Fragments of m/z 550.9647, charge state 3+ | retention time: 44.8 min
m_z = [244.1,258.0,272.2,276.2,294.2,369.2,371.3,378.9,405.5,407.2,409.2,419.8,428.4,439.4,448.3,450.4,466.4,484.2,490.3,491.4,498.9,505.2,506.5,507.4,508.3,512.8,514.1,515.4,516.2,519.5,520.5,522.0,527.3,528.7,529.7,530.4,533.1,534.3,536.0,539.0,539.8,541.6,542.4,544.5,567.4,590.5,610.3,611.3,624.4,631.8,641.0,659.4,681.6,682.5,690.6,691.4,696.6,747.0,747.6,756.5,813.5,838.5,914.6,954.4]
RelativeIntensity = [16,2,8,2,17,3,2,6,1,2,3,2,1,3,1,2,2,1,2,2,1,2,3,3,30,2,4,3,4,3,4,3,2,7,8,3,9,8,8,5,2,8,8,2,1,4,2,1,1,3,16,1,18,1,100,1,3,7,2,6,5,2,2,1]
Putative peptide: [+57.0215]-TLVTHQTGPDGQVIK, probability 80%
Neutral mass: 1649.872 Da
Peak labels: 690.6 (y13^2) | 681.6 (y13-H2O^2) | 244.1 (a2 or y4^2) | 641.0 (y12^2) | 272.2 (b2) | 747.0 (y14^2) | 756.5 (y7) | 378.9 (y7^2) | 813.5 (y8) | 590.5 (y11^2) | 696.6 (b13^2) | 522.0 (y10^2) | 914.6 (y9) | 407.2 (y8^2)

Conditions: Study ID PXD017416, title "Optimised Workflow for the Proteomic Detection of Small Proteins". The analysed material came from Bacillus subtilis subsp. subtilis str. 168. Sample conditions: strain: 168 trp+; material: cells; extract: Lys-C digest; method: LTQ Orbitrap Elite, CID. Which fragmentation method? CID. Fragment masses are of low resolution, good to about 0.5 m/z.